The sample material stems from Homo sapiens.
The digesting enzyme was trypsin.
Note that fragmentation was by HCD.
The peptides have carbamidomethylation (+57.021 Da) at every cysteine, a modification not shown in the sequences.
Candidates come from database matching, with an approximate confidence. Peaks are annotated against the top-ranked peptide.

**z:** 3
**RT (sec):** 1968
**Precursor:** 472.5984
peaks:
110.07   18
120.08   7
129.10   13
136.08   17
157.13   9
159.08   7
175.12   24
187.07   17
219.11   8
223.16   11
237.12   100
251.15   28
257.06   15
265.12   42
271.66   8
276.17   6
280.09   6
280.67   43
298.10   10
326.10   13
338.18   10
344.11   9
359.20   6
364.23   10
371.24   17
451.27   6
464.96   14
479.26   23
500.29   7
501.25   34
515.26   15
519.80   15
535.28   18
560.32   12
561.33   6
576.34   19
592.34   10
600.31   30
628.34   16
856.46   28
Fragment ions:
175.12  y(1) +R
276.17  y(2) +T
560.32  y(4) +QR
280.67  y(4)(2+)
338.18  y(5)(2+) +D
451.27  y(7)(2+) +II
519.80  y(8)(2+) +H
576.34  y(9)(2+) +I
265.12  b(2) +TY
515.26  b(4) +IH
628.34  b(5) +I
856.46  b(7) +ID
271.66  y(4)-H2O(2+)
237.12  a(2)
223.16  internal IH-CO
251.15  internal IH
364.23  internal IHI
479.26  internal HIID
110.07  immonium H
136.08  immonium Y
Top hit: TYIHIIDQRTR [confident]
Mass error: +3.7 ppm | Bond coverage: 8 of 10 | Precursor neutral mass: 1414.773 Da | Order not fixed by the main ion series: T1-Y2, Q8-R9